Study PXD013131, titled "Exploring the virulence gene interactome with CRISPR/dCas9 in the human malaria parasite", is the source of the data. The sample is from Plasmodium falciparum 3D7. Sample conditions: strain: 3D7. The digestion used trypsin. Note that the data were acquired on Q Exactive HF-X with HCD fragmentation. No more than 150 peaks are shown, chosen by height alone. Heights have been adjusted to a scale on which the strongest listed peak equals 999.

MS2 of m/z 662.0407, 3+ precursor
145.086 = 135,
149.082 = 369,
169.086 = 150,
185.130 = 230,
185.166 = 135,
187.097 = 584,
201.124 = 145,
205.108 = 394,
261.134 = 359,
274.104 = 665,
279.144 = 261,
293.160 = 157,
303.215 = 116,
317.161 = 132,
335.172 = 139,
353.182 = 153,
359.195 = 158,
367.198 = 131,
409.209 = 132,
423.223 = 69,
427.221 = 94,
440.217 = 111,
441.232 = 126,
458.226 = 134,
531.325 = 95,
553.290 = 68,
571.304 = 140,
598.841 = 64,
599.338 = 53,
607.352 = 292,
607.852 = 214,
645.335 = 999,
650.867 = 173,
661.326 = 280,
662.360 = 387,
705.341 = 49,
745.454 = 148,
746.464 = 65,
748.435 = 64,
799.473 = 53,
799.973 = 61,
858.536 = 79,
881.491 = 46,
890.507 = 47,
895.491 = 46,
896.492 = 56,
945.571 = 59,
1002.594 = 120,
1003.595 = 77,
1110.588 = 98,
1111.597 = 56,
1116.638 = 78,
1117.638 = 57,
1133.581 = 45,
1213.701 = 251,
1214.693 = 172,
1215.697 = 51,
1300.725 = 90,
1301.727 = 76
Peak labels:
- y2, 303.215
- y4, 531.325
- y6, 745.454
- y7, 858.536
- y8, 945.571
- y9, 1002.594
- y10, 1116.638
- y11, 1213.701
- y11++, 607.352
- y12, 1300.725
- y12++, 650.867
- y15++, 799.473
- b3, 274.104
- b5, 458.226
- b6, 571.304
- y11-NH3++, 598.841
- b5-H2O, 440.217
- b6-H2O, 553.290
- internal GSLT, 359.195
- y11-NH3++ isotope, 599.338
- y11++ isotope, 607.852
- y6 isotope, 746.464
- y15++ isotope, 799.973
- y9 isotope, 1003.595
- y10 isotope, 1117.638
- y12 isotope, 1301.727
Match: TGDIALLSPNGSLTIIDRK - high
Modified residues: none
Elemental formula: C86H150N24O29
Bonds covered: 13 of 18
Protein: Long-chain-fatty-acid--CoA ligase (PF3D7_0525100, Q8I3L4)
Residues: 513-531
Observed mass: 1983.100 Da
Stretches of unproven order: T1-D3, T14-I15, I16-D17, R18-K19